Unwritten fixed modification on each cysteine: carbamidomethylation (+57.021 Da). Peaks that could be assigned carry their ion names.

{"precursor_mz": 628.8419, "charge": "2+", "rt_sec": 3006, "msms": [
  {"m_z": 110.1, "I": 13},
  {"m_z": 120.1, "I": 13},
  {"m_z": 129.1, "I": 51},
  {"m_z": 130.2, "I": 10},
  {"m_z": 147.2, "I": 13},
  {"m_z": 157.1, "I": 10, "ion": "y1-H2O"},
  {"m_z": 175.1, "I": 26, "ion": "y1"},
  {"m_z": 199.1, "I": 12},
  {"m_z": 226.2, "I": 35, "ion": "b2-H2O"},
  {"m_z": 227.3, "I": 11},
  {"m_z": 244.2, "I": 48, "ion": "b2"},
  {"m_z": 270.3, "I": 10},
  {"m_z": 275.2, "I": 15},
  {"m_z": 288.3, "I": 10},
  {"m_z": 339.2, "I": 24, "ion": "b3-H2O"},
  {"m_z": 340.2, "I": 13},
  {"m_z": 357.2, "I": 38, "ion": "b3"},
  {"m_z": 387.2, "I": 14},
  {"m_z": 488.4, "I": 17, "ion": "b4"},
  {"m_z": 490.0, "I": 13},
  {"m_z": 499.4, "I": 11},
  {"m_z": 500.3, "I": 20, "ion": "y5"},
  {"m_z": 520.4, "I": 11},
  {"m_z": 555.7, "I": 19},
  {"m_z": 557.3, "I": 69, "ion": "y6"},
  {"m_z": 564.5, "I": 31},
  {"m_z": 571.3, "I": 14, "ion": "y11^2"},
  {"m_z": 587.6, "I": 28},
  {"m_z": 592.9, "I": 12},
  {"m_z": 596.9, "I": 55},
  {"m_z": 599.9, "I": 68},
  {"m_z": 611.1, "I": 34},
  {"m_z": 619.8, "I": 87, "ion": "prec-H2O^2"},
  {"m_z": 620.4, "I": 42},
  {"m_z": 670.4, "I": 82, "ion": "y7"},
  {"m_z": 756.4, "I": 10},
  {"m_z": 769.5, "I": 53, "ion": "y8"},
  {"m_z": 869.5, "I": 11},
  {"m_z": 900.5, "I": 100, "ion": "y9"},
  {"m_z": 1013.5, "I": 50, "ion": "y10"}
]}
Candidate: DKIMVLGGGPNR
Match confidence: secure
Modified residues: none
Chemical formula: C53H93N17O16S
Intensity explained: 56%
Bonds covered: 8 of 11
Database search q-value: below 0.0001
Measured neutral mass: 1255.669 Da
Residues whose order the peaks leave open: G8-N11

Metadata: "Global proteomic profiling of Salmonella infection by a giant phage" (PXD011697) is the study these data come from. Experimental condition: organism: Salmonella enterica serovar Typhimurium; material: cells; medium: M9CA medium with glucose. Protease: trypsin. Spectra were acquired on Orbitrap Fusion Lumos. Fragments were measured at unit resolution, so match them within 0.5 m/z.